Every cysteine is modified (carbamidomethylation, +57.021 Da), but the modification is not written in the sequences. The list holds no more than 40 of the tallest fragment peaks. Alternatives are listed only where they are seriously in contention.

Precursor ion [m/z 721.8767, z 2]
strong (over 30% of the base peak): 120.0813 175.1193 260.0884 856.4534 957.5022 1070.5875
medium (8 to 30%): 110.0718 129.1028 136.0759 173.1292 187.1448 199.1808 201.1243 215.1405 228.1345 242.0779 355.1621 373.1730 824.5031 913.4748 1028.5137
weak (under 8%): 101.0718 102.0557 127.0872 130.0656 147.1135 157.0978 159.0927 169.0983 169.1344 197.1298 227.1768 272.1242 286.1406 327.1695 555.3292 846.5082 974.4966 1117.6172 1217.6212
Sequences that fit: {"DGSLITPNELIDR": 0.90}
Chemical formula: C61H103N17O23; Calculated monoisotopic mass: 1441.7413 Da; Precursor mass error: -1.7 ppm; Cleavages seen: 5 of 12; Measured neutral mass: 1441.739 Da; Order not fixed by the main ion series: D1-S3, P7-D12
Ions assigned: imm(E) (102.0557), internal SL-CO (173.1292), y1 (175.1193), internal IT-CO (187.1448), internal IT-H2O (197.1298), internal LI-CO (199.1808), internal SL (201.1243), internal IT (215.1405), internal LI (227.1768), b3-H2O (242.0779), b3 (260.0884), b4-H2O (355.1621), b4 (373.1730), y7 (856.4534), y8 (957.5022), y9 (1070.5875)

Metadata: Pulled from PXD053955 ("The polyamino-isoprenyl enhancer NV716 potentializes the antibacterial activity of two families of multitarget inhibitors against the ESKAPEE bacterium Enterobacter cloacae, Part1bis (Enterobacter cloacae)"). Organism: Enterobacter cloacae. Sample conditions: strain: ATCC 23355; material: cell lysate; extract: streptavidin enrichment of click-labelled proteins. Protein digestion was performed with trypsin. Note that the instrument was Q Exactive Plus. These are deconvoluted peaks, so an ion of higher charge, the precursor included, can appear at its 1+ m/z.